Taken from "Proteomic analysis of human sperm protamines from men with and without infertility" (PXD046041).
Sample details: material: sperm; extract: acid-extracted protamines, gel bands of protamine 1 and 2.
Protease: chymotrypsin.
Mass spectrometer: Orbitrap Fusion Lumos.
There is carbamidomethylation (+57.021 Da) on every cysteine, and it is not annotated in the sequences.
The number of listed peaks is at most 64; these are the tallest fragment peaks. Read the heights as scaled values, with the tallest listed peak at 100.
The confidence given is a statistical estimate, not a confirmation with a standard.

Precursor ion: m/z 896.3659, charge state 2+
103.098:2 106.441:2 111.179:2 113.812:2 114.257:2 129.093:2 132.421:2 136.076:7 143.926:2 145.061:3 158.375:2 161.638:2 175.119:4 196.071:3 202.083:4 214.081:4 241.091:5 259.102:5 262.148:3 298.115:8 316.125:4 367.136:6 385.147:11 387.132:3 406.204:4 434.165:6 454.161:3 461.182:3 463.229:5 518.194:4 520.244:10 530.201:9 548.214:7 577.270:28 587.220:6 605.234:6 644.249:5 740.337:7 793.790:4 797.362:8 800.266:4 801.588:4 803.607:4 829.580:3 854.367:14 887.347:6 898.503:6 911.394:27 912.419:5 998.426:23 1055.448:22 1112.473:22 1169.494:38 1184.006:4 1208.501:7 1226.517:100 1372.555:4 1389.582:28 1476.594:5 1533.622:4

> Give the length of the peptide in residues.
Peptide length = 23 residues.

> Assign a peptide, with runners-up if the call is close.
#1 GGSGGSYGGGGSGGGYGGGSGSR, 0.90

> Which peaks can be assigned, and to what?
Y immonium 136.076
internal GS 145.061
y1+ 175.119
b3+ 202.083
b4-H2O+ 241.091
b4+ 259.102
y2+ 262.148
b5-H2O+ 298.115
b5+ 316.125
b6-H2O+ 385.147
y4+ 406.204
y5+ 463.229
y6+ 520.244
b7-H2O+ 548.214
y7+ 577.270
b8-H2O+ 605.234
y8+ 740.337
y9+ 797.362
y10+ 854.367
p-H2O++ 887.347
y11+ 911.394
y12+ 998.426
y13+ 1055.448
y14+ 1112.473
y15+ 1169.494
y16-H2O+ 1208.501
y16+ 1226.517
y17-NH3+ 1372.555
y17+ 1389.582
y18+ 1476.594
y19+ 1533.622

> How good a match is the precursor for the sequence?
The calculated m/z equals 896.3675; accordingly, the error equals -1.8 ppm.